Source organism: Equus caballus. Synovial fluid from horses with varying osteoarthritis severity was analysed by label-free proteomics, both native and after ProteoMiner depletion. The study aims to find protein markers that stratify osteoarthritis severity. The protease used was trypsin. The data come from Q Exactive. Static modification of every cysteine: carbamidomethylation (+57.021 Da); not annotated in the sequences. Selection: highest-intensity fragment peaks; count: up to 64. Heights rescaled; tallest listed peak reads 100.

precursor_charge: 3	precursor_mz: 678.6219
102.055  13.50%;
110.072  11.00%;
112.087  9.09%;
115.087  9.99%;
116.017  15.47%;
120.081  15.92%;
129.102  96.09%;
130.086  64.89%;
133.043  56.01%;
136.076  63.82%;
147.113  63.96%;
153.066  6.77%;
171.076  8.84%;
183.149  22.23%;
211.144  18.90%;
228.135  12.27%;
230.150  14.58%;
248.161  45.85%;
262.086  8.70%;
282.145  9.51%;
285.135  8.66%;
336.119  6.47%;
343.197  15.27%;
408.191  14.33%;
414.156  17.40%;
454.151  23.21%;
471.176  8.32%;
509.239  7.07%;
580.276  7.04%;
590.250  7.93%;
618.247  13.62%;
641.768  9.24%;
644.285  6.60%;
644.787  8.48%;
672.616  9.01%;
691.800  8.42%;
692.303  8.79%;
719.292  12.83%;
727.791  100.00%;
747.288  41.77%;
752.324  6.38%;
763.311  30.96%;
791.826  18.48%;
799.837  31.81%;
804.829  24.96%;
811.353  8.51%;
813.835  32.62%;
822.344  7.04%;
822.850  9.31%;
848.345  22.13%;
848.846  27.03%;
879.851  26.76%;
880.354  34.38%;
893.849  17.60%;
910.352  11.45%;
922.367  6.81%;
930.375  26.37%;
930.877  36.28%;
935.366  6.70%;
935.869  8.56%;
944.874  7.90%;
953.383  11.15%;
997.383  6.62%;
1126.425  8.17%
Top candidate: CN[-17.0265]RGFEYSERGDATCTK
Conf.: 70%
Neutral mass: 2032.844 Da
Peak annotations:
- 147.113: y1 +K
- 248.161: y2 +T
- 408.191: y3 +C
- 509.239: y4 +T
- 580.276: y5 +A
- 752.324: y7 +GD
- 644.285: y11^2+
- 414.156: b3 +CN[-17.0265]R
- 471.176: b4 +G
- 618.247: b5 +F
- 747.288: b6 +E
- 910.352: b7 +Y
- 997.383: b8 +S
- 1126.425: b9 +E
- 641.768: b10^2+ +R
- 727.791: b12^2+ +GD
- 763.311: b13^2+ +A
- 813.835: b14^2+ +T
- 893.849: b15^2+ +C
- 129.102: y1-H2O
- 130.086: y1-NH3
- 230.150: y2-H2O
- 454.151: b4-NH3
- 804.829: b14-H2O^2+
- 935.366: b16-H2O^2+
- 133.043: a1
- 590.250: a5
- 719.292: a6
- 672.616: prec-H2O^3+
- 262.086: TC internal
- 102.055: imm. E
- 112.087: imm. R-NH3
- 120.081: imm. F
- 136.076: imm. Y
- 644.787: y11^2+ isotope
- 935.869: b16-H2O^2+ isotope